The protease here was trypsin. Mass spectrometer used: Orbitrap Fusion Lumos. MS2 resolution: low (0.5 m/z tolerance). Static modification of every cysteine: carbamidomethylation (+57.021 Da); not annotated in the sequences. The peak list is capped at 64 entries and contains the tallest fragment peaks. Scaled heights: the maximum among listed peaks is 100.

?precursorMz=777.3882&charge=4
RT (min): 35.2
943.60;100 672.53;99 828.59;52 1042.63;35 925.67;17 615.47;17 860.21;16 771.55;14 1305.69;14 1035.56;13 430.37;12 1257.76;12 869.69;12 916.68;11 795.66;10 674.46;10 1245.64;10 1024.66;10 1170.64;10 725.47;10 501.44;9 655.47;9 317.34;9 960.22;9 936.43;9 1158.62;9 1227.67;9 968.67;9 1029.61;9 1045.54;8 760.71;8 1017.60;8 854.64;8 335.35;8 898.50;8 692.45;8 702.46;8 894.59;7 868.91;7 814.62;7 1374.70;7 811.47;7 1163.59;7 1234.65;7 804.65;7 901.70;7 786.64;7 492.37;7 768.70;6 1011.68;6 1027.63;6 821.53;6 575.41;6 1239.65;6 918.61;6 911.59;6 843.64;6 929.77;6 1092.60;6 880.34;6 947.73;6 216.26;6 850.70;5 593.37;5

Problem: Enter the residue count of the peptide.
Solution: Residues: 31.

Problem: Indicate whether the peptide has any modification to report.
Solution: None.

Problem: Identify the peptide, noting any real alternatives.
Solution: AAGYETVEDVKAASQSELSQVDGVGNALAAR [99%]

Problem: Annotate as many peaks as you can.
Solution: y3+ = 317.34, a4+ = 335.35, y4+ = 430.37, b5+ = 492.37, y5+ = 501.44, b6-H2O+ = 575.41, b6+ = 593.37, y6+ = 615.47, y7-NH3+ = 655.47, y7+ = 672.53, b7-H2O+ = 674.46, b7+ = 692.45, y8+ = 771.55, b16-H2O++ = 795.66, b16++ = 804.65, y9-NH3+ = 811.47, b8+ = 821.53, y9+ = 828.59, b17-H2O++ = 860.21, b17++ = 868.91, y18++ = 901.70, b18-H2O++ = 916.68, b18++ = 925.67, b9+ = 936.43, y10+ = 943.60, b19-H2O++ = 960.22, b10-H2O+ = 1017.60, y21-H2O++ = 1027.63, b10+ = 1035.56, y11+ = 1042.63, b11+ = 1163.59, y12+ = 1170.64, b12+ = 1234.65, y13-H2O+ = 1239.65, y13+ = 1257.76, b13+ = 1305.69, b14-H2O+ = 1374.70

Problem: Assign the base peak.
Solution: The peak at m/z 943.60 is the ion y10+, which here means the last 10 residues (DGVGNALAAR), charge 1+.

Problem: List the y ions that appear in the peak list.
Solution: y3, y4, y5, y6, y7, y8, y9, y10, y11, y12, y13 and y18.

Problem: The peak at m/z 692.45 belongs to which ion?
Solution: mz=692.45; ion=b7+; description=the first 7 residues (AAGYETV), charge 1+